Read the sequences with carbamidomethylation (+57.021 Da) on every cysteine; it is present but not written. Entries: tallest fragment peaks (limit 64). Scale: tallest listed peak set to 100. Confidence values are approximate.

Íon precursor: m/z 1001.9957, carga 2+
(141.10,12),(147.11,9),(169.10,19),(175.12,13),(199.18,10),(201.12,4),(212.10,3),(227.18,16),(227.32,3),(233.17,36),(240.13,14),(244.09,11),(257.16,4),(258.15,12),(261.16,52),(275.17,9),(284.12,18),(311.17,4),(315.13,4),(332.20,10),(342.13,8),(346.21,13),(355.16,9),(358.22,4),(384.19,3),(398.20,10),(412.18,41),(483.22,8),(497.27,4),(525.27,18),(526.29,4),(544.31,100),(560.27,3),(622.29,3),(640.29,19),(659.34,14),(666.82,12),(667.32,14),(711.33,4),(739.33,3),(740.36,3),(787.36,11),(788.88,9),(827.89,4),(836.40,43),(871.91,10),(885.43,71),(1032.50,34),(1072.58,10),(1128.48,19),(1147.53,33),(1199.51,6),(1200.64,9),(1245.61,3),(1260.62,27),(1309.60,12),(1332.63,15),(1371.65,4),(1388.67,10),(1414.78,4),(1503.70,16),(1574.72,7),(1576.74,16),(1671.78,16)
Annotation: 544.31 [y5] | 885.43 [y8] | 261.16 [b2] | 836.40 [y15^2] | 412.18 [internal PAN(deam)Q] | 233.17 [a2] | 1032.50 [y9] | 1147.53 [y10] | 1260.62 [y11] | 640.29 [internal PAN(deam)QID] | 169.10 [internal AP] | 525.27 [internal PAN(deam)QI] | 284.12 [internal PAN(deam)] | 1671.78 [y15] | 1503.70 [y13] | 659.34 [y6] | 240.13 [internal APA] | 346.21 [y3] | 258.15 [y2-NH3] | 141.10 [internal AP-CO] | 244.09 [internal N(deam)Q] | 332.20 [b3] | 871.91 [y16^2] | 398.20 [internal PTAQ] | 1388.67 [y12] | 355.16 [internal APAN(deam)] | 275.17 [y2] | 147.11 [y1] | 342.13 [internal PED] | 1574.72 [y14] | 526.29 [y5-H2O] | 257.16 [y2-H2O] | 315.13 [internal AN(deam)Q] | 827.89 [y15-NH3^2] | 1371.65 [y12-NH3]
Proposed peptide: FLAPAN(deam)QIDFPEDPTAQK
Estimated probability: 0.99
Competing matches: none found
Modifications: deamidation on N6
Precursor mass error: +4.2 ppm
Cleavages seen: 14 of 17
Source protein: Uncharacterized protein (MXAN_2365, Q1D9T8)
Protein positions: 4-21
Taxon: Myxococcus xanthus

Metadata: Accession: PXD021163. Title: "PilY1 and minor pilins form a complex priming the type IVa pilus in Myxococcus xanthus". The biological material was derived from Myxococcus xanthus DK 1622. Experimental condition: strain: DK1622 derivative. Proteins were subjected to digestion with trypsin. Note that the instrument was Q Exactive.